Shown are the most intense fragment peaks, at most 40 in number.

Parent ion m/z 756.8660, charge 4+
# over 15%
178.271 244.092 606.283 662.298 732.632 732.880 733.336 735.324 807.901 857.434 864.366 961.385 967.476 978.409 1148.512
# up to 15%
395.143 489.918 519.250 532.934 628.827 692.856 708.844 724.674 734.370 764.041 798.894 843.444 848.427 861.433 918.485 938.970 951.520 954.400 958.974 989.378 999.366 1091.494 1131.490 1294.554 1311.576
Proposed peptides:
  ARS[Phospho]PGIAKPNAIQTEVYGINEESTNER - 0.99
Calculated monoisotopic mass: 3023.4350 Da | Error: -0.0 ppm | Precursor neutral mass: 3023.435 Da
Interpreted peaks:
y4	519.250
y5	606.283
y6	735.324
y7	864.366
y8	978.409
y9	1091.494
y10	1148.512
y11	1311.576
b3	395.143
b6	662.298
b7	733.336
b8	861.433
b12++	628.827
b13++	692.856
b15++	807.901
b16++	857.434
b17++	938.970
b18++	967.476
b21+++	764.041
y8-NH3	961.385
y10-NH3	1131.490
y11-NH3	1294.554
b14-H2O++	734.370
b15-H2O++	798.894
b16-H2O++	848.427
b18-H3PO4++	918.485
NE internal	244.092

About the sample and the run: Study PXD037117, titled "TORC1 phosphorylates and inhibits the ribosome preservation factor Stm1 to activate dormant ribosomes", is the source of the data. Species in the dataset: Saccharomyces cerevisiae and Homo sapiens. Sample conditions: extract: phosphopeptides (Fe(III)-IMAC enrichment). The measurements were made on Orbitrap Fusion Lumos.